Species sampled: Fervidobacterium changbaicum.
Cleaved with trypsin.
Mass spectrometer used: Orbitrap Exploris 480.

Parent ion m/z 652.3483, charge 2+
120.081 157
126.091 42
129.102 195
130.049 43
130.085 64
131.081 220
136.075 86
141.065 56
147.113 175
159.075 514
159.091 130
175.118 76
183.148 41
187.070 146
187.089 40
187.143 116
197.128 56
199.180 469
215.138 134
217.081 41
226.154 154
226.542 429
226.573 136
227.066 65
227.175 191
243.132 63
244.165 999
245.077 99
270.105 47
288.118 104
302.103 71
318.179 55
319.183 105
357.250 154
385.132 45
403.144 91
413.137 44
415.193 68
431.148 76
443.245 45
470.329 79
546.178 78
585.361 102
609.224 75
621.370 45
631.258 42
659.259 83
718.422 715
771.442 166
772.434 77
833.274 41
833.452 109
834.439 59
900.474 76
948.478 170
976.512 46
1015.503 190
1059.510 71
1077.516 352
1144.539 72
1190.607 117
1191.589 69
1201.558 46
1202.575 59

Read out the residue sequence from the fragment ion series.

The precursor's neutral mass is 1302.682 Da, given m/z 652.3483 and charge 2+.

The y ions, taken from the C-terminus, build up from water plus a proton (19.018):
y1 175.118: +156.100 = R
y? 621.370: +446.252 = a gap that this step does not resolve
y? 718.422: +97.052 = P
y? 833.452: +115.030 = D
y? 948.478: +115.026 = D
y? 1077.516: +129.038 = E
y? 1190.607: +113.091 = L/I
MH+ exceeds the last y ion by 113.08, corresponding to L/I

Result: LLEDDP[gap 446.252]R, incomplete where a mass is shown. I and L are not distinguished.

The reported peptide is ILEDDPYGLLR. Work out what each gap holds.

Gap 446.252 -> YGLL (446.253)
The peptide's calculated mass is 1302.682 Da.

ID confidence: firm, 99%
Explained peaks: immonium Y (136.075); y1 (175.118); a2 (199.180); b2 (227.175); y5 (621.370); y6 (718.422); y7 (833.452); y8 (948.478); y9-H2O (1059.510); y9 (1077.516); y10 (1190.607)